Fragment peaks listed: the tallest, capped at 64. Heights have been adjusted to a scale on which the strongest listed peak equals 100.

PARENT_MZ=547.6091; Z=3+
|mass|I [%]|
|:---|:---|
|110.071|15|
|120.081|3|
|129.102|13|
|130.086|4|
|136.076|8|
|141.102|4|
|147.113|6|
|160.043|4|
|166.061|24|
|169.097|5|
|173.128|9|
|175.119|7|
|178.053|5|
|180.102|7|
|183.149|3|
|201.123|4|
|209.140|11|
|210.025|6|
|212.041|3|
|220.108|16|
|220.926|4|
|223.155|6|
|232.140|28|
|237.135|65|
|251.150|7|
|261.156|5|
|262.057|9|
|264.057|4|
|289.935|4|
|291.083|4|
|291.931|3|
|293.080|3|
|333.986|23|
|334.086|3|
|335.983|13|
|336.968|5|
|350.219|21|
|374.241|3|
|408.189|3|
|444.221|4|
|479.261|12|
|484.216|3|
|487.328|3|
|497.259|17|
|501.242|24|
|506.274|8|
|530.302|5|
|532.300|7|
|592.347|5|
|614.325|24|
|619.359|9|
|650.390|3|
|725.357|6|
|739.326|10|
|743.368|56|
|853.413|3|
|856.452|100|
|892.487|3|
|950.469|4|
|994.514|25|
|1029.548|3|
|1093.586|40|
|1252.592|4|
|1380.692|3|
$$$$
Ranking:
#1 LM(+15.99)KPGSC(+57.02)NSYILNK (0.90)
Mass error: -0.4 ppm; Explained intensity: 7%; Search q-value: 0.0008; Measured neutral mass: 1639.805 Da; Order taken from the database: L1-K3, P4-S9
Interpreted peaks:
129.102 y1-H2O
130.086 y1-NH3
136.076 immonium Y
147.113 y1
261.156 y2
374.241 y3
487.328 y4
650.390 y5
1252.592 y11
1380.692 b12

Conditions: The peptides result from digestion with trypsin. Note that fragments of known charge are reported as if singly charged.